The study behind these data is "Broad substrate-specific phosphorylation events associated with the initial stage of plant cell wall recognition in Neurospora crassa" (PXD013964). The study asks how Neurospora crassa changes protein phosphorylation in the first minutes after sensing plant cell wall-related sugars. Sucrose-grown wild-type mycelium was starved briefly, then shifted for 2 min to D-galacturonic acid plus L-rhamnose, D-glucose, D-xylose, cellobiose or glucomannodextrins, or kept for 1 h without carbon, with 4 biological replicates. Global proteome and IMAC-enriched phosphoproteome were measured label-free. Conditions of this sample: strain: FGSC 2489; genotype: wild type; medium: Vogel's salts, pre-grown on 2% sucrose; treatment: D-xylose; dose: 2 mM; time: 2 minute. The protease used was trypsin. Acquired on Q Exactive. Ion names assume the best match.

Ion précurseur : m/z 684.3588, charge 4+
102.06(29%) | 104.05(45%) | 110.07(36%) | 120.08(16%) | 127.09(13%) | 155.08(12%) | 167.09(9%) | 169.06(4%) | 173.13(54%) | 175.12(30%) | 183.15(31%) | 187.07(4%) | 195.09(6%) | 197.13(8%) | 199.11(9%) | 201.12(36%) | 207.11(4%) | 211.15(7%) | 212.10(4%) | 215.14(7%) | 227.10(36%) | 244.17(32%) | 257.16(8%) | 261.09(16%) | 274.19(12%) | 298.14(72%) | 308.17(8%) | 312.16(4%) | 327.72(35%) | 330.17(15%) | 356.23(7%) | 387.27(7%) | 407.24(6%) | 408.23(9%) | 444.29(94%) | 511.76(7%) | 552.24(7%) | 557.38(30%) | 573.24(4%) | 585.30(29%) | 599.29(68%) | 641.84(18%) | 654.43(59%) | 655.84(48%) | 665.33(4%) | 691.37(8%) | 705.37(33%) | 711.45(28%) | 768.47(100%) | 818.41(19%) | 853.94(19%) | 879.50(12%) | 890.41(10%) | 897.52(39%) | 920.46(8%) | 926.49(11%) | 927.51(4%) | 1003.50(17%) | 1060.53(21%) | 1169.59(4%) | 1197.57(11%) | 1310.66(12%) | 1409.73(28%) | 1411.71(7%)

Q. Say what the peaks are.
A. y1+ +R at 175.12, y2+ +V at 274.19, y3+ +L at 387.27, y4+ +G at 444.29, y5+ +I at 557.38, y6+ +P at 654.43, y6++ at 327.72, y7+ +G at 711.45, y7++ at 356.23, y8+ +G at 768.47, y9+ +E at 897.52, b6+ at 573.24, b9+ +GFL at 890.41, b10+ +I at 1003.50, b11+ +G at 1060.53, b12++ +H at 599.29, b13+ +I at 1310.66, b13++ at 655.84, b14+ +V at 1409.73, b14++ at 705.37, b16++ +PE at 818.41, b17++ +A at 853.94, y2-NH3+ at 257.16, y9-H2O+ at 879.50, a2+ at 207.11, GP-CO internal at 127.09, GP internal at 155.08, HG-CO internal at 167.09, EG-H2O internal at 169.06, PI-CO internal at 183.15, EG internal at 187.07, HG internal at 195.09, VP internal at 197.13, PE-CO internal at 199.11, PI internal at 211.15, GGP internal at 212.10, PE internal at 227.10, ME internal at 261.09, PEA internal at 298.14, IGH internal at 308.17, GHIV internal at 407.24, Imm-E at 102.06, Imm-M at 104.05, Imm-H at 110.07, Imm-F at 120.08

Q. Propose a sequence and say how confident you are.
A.
* FSGGSHGFLIGHIVPEAMEGGPIGLVR (confident, 99%)

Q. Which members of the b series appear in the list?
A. b6, b9, b10, b11, b12, b13, b14, b16 and b17.

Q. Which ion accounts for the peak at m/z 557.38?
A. mz=557.38; ion=y5+; description=the last 5 residues (IGLVR), charge 1+

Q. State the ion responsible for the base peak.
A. The annotation at m/z 768.47 is y8+, which stands for the last 8 residues (GGPIGLVR), charge 1+.